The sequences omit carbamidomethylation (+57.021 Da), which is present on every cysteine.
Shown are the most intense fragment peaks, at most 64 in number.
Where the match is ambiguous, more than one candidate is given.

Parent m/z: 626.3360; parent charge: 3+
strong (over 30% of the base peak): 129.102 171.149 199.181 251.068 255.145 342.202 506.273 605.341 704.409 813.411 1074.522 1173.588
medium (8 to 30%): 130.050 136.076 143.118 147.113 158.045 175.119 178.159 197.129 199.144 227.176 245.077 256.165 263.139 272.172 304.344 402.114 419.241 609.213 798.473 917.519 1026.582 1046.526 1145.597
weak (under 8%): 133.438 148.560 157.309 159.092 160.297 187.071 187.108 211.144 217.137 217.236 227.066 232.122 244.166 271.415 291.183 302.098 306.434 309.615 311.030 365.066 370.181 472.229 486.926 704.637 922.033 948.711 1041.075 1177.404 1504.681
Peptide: LREIGEDFGGVVVSFPR (0.99)
PTMs: none
Chemical formula: C85H133N23O25
Calculated monoisotopic mass: 1875.9843 Da
Bond coverage: 9 of 16
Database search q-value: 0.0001
Residues whose order the peaks leave open: L1-D7
Fragment annotation: 171.15 -> internal VV-CO; 175.12 -> y(1); 187.07 -> internal GE; 187.11 -> internal VS; 199.14 -> internal VV; 227.07 -> internal ED-H2O; 245.08 -> internal ED; 255.15 -> y(2)-NH3; 256.17 -> internal GVV; 272.17 -> y(2); 302.10 -> internal GED; 419.24 -> y(3); 472.23 -> b(8)-NH3²⁺; 506.27 -> y(4); 605.34 -> y(5); 704.41 -> y(6); 813.41 -> b(7); 917.52 -> y(9); 1046.53 -> a(10); 1074.52 -> b(10); 1145.60 -> a(11); 1173.59 -> b(11)

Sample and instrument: Proteolysis: trypsin. Note that the instrument was Q Exactive.